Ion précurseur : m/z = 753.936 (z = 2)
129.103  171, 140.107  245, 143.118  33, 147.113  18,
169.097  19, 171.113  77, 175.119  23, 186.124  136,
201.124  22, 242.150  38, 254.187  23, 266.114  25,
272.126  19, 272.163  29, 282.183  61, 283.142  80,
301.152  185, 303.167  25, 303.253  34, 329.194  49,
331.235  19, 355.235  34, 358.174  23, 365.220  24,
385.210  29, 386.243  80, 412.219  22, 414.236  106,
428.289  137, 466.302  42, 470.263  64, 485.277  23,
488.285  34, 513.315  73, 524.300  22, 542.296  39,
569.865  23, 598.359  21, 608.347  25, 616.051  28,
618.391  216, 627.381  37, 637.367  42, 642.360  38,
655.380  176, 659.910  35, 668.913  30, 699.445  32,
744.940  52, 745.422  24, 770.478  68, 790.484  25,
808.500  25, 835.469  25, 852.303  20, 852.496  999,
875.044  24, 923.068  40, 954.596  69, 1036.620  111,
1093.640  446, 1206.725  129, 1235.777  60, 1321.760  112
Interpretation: GKDIGK(prop)PIEK(prop)GPR [0.90]
Calculated mass: 1505.8566 Da
Explained intensity: 65%
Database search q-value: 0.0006
Species: Homo sapiens
Neutral mass: 1505.857 Da
Order taken from the database: G1-K2, P7-I8, G11-P12
Interpreted peaks: 143.118 -> int IG-CO; 169.097 -> b2-NH3; 171.113 -> int IG; 175.119 -> y1; 186.124 -> b2; 242.150 -> int GK(prop); 254.187 -> int K(prop)P-CO; 282.183 -> int K(prop)P; 283.142 -> b3-H2O; 301.152 -> b3; 329.194 -> y3; 355.235 -> int IGK(prop); 386.243 -> a4; 414.236 -> b4; 470.263 -> int DIGK(prop); 513.315 -> y4; 627.381 -> a6; 637.367 -> b6-H2O; 642.360 -> y5; 655.380 -> b6; 744.940 -> parent-H2O²⁺; 745.422 -> parent-NH3²⁺; 835.469 -> y7-NH3; 852.496 -> y7; 1036.620 -> y8; 1093.640 -> y9; 1206.725 -> y10; 1321.760 -> y11

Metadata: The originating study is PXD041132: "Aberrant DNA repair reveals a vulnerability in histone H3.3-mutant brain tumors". The sample under study is from Homo sapiens. Recorded for this sample: strain: U2OS; material: cells (histone gel bands from total extract). For digestion, trypsin was used. MS instrument: Q Exactive HF | fragmentation: HCD.